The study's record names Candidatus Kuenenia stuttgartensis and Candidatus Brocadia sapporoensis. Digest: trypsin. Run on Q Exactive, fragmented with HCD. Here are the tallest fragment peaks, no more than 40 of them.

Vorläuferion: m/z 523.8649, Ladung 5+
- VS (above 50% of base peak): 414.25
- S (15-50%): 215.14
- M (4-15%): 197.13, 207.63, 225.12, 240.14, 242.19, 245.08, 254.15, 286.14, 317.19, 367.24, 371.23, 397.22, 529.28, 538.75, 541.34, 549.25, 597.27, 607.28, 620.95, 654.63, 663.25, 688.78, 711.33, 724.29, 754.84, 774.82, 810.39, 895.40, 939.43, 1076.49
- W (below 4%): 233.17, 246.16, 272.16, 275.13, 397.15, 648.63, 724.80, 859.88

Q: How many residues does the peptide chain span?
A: The peptide is 25 residues long.

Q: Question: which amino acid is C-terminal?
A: R, arginine.

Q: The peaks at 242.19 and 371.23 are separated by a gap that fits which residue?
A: The spacing comes out at 129.04. That corresponds to glutamate (E), residue mass 129.04.

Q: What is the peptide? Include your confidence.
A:
  LKELGITAGSHSAHHHESGHDPAAR	99%

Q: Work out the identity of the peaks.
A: 246.16 -> y(2), 317.19 -> y(3), 414.25 -> y(4), 207.63 -> y(4)++, 529.28 -> y(5), 810.39 -> y(8), 939.43 -> y(9), 1076.49 -> y(10), 538.75 -> y(10)++, 607.28 -> y(11)++, 711.33 -> y(13)++, 754.84 -> y(14)++, 549.25 -> y(15)+++, 895.40 -> y(17)++, 597.27 -> y(17)+++, 620.95 -> y(18)+++, 654.63 -> y(19)+++, 242.19 -> b(2), 371.23 -> b(3), 541.34 -> b(5), 397.22 -> y(4)-NH3, 197.13 -> internal-IT-H2O, 215.14 -> internal-IT, 240.14 -> internal-PAA, 254.15 -> internal-GIT-H2O, 272.16 -> internal-GIT, 275.13 -> internal-HH, 397.15 -> internal-SGHD

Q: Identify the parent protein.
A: Hydrazine dehydrogenase (kustc0694, Q1PW30, Kuenenia stuttgartiensis), residues 553 to 577 (shared; other genes: 1).

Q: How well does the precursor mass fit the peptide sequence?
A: Computed m/z 523.8623, giving +5.0 ppm error.